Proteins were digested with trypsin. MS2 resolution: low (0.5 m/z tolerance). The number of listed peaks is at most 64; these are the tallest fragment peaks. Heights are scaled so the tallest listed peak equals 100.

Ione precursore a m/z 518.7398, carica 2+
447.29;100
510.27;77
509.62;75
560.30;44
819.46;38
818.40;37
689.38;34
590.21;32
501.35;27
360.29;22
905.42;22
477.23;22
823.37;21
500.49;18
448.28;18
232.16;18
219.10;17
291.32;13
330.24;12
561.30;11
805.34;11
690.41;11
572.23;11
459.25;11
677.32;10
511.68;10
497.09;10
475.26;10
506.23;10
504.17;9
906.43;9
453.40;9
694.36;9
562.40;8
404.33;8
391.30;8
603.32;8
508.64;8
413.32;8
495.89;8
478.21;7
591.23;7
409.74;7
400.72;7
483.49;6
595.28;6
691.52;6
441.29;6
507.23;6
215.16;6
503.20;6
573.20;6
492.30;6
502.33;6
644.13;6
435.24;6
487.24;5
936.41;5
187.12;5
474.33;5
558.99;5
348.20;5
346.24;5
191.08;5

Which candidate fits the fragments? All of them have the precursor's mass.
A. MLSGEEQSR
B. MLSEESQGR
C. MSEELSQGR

Select C (MSEELSQGR).

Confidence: 0.99
Marked peaks: y2 at 232.16 | y3 at 360.29 | y4 at 447.29 | y5 at 560.30 | y6 at 689.38 | y7 at 818.40 | y7(2+) at 409.74 | y8 at 905.42 | y8(2+) at 453.40 | b2 at 219.10 | b3 at 348.20 | b4 at 477.23 | b5 at 590.21 | b6 at 677.32 | b7 at 805.34 | b4-H2O at 459.25 | b5-H2O at 572.23 | a2 at 191.08 | prec-H2O(2+) at 509.62 | y4 iso1 at 448.28 | b4 iso1 at 478.21 | y5 iso1 at 561.30 | b5 iso1 at 591.23 | y6 iso1 at 690.41 | y8 iso1 at 906.43